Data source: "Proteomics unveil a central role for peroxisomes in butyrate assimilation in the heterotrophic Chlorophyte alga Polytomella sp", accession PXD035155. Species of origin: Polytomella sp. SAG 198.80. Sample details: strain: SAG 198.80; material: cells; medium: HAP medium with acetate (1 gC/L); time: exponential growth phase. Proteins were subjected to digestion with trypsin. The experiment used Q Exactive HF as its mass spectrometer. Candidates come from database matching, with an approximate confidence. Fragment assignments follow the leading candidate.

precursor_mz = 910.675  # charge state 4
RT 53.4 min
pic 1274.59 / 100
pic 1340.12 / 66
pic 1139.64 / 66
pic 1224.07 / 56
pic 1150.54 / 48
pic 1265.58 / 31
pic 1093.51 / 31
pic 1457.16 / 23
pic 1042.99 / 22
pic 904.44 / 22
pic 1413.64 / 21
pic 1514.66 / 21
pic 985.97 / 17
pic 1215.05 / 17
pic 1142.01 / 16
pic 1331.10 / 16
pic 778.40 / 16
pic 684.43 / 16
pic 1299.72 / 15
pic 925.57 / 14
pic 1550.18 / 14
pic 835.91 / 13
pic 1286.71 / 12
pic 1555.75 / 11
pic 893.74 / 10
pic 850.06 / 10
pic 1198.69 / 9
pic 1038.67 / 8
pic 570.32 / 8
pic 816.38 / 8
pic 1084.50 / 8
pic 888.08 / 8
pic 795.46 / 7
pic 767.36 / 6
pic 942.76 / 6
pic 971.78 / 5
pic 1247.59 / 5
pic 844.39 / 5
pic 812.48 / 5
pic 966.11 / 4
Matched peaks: 778.40 = y14^2+, 835.91 = y15^2+, 904.44 = y16^2+, 985.97 = y17^2+, 1042.99 = y18^2+, 1093.51 = y19^2+, 1150.54 = y20^2+, 767.36 = y20^3+, 1224.07 = y21^2+, 816.38 = y21^3+, 1274.59 = y22^2+, 850.06 = y22^3+, 1340.12 = y23^2+, 893.74 = y23^3+, 1413.64 = y24^2+, 942.76 = y24^3+, 1457.16 = y25^2+, 971.78 = y25^3+, 1514.66 = y26^2+, 1550.18 = y27^2+, 1084.50 = y19-H2O^2+, 1142.01 = y20-NH3^2+, 1215.05 = y21-H2O^2+, 1265.58 = y22-H2O^2+, 1331.10 = y23-H2O^2+
Likeliest peptide: VAAEGLADSFMTFNTNYHDTGLFGVYGVTDRDR (90%)
Elemental formula: C160H235N43O53S | Theoretical neutral mass: 3638.6736 Da | Matched intensity: 76% | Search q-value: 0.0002 | Measured neutral mass: 3638.671 Da | Stretches of unproven order: V1-L6, T20-R33